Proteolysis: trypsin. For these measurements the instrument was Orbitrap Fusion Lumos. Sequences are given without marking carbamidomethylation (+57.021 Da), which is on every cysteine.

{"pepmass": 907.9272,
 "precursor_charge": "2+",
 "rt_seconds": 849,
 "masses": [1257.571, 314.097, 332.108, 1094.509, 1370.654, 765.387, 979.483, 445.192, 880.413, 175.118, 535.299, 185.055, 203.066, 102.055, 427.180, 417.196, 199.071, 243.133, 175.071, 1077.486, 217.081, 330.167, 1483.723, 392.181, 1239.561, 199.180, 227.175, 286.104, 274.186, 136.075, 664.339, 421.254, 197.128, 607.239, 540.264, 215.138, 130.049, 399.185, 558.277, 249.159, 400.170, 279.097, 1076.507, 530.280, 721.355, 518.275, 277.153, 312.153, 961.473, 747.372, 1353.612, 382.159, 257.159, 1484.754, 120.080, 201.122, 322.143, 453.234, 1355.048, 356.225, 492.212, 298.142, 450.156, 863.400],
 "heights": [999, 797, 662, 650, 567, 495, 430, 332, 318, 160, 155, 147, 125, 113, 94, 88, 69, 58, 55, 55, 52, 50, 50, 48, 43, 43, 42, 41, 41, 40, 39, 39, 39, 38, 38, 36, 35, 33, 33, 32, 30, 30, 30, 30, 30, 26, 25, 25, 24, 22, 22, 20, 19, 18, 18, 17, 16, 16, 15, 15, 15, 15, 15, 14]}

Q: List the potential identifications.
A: DSEILYDVDTENFVR (prob. 99%)

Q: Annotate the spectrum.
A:
y10+ 1257.571
b3-H2O+ 314.097
b3+ 332.108
y9+ 1094.509
y11+ 1370.654
y6+ 765.387
y8+ 979.483
b4+ 445.192
y7+ 880.413
y1+ 175.118
y4+ 535.299
b2-H2O+ 185.055
b2+ 203.066
immonium E 102.055
b4-H2O+ 427.180
a4+ 417.196
internal SE-H2O 199.071
internal EI 243.133
a2+ 175.071
y9-NH3+ 1077.486
internal SE 217.081
internal SEI 330.167
internal LYD 392.181
y10-H2O+ 1239.561
internal IL-CO 199.180
internal IL 227.175
y2+ 274.186
immonium Y 136.075
y5+ 664.339
y3+ 421.254
b5-H2O+ 540.264
internal EI-CO 215.138
b5+ 558.277
internal LY-CO 249.159
internal YD 279.097
y9-H2O+ 1076.507
a5+ 530.280
y4-NH3+ 518.275
internal LY 277.153
internal SEI-H2O 312.153
y8-H2O+ 961.473
y6-H2O+ 747.372
y2-NH3+ 257.159
immonium F 120.080

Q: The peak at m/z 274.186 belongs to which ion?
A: At m/z 274.186 the ion is y2+, which denotes the last 2 residues (VR), charge 1+.

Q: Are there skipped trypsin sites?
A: None.

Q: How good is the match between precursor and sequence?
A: The calculated value is m/z 907.9258, and the resulting error is +1.6 ppm.